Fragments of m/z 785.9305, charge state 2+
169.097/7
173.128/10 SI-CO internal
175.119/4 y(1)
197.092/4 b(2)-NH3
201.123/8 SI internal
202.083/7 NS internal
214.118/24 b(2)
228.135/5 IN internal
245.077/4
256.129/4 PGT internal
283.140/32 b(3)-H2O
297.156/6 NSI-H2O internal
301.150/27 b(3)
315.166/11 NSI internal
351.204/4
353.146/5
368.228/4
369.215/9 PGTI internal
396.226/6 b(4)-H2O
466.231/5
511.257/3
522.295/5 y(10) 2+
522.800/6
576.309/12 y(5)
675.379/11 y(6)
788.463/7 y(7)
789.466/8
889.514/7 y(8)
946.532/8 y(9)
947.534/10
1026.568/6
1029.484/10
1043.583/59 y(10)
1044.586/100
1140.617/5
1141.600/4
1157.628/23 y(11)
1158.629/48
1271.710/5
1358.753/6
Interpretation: VNSINPGTIVSNISR
Probability correct: 0.99
Mods: none | Molecular formula: C66H115N21O23 | Monoisotopic mass: 1569.8475 Da | Matched intensity: 55% | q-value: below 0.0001 | Residues the ladder does not order: V1-N2, S11-S14

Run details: The sample was sourced from Dreissena rostriformis bugensis. The sample: material: digestive gland. Proteins were subjected to digestion with trypsin. MS used: Q Exactive HF-X.